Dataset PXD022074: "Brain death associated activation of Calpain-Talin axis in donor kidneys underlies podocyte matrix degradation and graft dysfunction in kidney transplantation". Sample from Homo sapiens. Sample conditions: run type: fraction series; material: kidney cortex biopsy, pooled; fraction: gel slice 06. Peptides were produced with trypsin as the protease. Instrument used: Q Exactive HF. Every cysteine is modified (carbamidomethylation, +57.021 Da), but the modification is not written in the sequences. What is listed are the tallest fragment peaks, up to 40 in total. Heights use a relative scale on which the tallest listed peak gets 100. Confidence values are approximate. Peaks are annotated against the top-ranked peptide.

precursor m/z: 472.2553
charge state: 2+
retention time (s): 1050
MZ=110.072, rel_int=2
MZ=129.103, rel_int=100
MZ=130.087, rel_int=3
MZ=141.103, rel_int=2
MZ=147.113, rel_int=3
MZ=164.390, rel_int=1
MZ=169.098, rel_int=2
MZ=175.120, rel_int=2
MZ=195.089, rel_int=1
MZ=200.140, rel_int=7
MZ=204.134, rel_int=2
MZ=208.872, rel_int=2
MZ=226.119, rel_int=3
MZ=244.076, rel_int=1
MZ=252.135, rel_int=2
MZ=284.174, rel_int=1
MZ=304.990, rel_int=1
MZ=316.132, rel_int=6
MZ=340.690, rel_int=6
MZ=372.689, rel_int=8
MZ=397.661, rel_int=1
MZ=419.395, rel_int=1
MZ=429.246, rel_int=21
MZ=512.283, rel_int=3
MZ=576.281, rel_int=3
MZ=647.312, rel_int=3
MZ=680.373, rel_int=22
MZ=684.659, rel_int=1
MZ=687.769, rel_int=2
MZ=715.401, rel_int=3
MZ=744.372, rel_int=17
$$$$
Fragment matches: 147.11 y1, 204.13 y2, 429.25 y4, 576.28 y5, 647.31 y6, 744.37 y7, 372.69 y7(2+), 200.14 b2, 129.10 y1-H2O, 130.09 y1-NH3, 512.28 y5-CH4SO, 680.37 y7-CH4SO, 340.69 y7-CH4SO(2+), 316.13 internal PAM(+15.99)
Proposed peptides: {"AKPAM(+15.99)PQGK": "99%"}
Backbone bonds with an ion: 6 of 8